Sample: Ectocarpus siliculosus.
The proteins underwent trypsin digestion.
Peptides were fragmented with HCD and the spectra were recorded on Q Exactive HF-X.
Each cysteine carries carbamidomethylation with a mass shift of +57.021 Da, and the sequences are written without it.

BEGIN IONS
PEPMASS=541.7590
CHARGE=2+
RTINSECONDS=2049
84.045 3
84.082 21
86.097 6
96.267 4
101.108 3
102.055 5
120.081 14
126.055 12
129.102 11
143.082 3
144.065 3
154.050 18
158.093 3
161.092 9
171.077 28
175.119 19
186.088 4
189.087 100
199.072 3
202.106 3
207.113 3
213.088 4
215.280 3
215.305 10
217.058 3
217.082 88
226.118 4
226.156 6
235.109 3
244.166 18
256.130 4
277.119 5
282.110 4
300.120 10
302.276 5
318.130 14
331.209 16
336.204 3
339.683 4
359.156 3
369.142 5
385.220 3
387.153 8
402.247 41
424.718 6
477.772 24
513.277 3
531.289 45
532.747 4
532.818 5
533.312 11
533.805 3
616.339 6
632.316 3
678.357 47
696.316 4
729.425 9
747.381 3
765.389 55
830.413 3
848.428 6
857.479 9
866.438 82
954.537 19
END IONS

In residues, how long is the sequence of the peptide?
Number of residues: 10.

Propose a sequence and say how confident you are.
SETSFEAGVR
Estimated confidence: 0.99
Alternative assignments: none found

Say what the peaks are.
- a_2, 189.087
- b_2, 217.082
- y_8, 866.438
- y_7, 765.389
- y_6, 678.357
- y_5, 531.289
- y_4, 402.247
- y_1, 175.119
- y_3, 331.209
- b_3, 318.130
- F immonium, 120.081
- b_3-H2O, 300.120
- b_4-H2O, 387.153
- y_8-H2O, 848.428
- y_8-H2O(2+), 424.718
- int FE, 277.119
- E immonium, 102.055
- y_6(2+), 339.683
- E-H2O immonium, 84.045
- b_2-H2O, 199.072
- y_7-H2O, 747.381
- y_1-NH3, 158.093
- y_5-H2O, 513.277
- int SF-CO, 207.113
- int SF, 235.109
- y_4-NH3, 385.220

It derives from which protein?
Voltage dependent anion channel (VDAC, D8LG27), residues 256 to 265.

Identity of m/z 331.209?
m/z 331.209 is identified as y_3, representing the last 3 residues (GVR), charge 1+.

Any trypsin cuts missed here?
Zero missed sites.